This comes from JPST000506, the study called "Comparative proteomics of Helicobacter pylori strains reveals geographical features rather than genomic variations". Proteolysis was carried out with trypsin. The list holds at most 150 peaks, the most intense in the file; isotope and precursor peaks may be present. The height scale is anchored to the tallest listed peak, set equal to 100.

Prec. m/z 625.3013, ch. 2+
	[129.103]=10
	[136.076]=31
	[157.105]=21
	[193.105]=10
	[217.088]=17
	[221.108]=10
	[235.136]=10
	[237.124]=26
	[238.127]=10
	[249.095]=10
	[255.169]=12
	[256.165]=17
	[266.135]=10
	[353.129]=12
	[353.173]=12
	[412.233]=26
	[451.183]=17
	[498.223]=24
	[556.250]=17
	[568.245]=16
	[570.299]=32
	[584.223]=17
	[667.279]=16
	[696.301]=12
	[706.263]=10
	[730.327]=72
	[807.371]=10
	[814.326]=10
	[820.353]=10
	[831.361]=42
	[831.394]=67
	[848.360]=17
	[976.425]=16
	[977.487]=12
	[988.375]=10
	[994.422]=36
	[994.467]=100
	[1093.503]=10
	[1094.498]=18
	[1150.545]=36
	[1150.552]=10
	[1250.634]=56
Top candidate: VGVYTC[+57.0215]GTH[+57.0215]AK
Reliability: medium, 75%
Neutral mass: 1248.588 Da
Matched peaks: 412.233 [y3] | 570.299 [y5] | 730.327 [y6] | 831.394 [y7] | 994.422 [y8] | 1093.503 [y9] | 1150.545 [y10] | 256.165 [b3] | 976.425 [y8-18] | 820.353 [b8-18] | 129.103 [a2] | 136.076 [imm(Y)]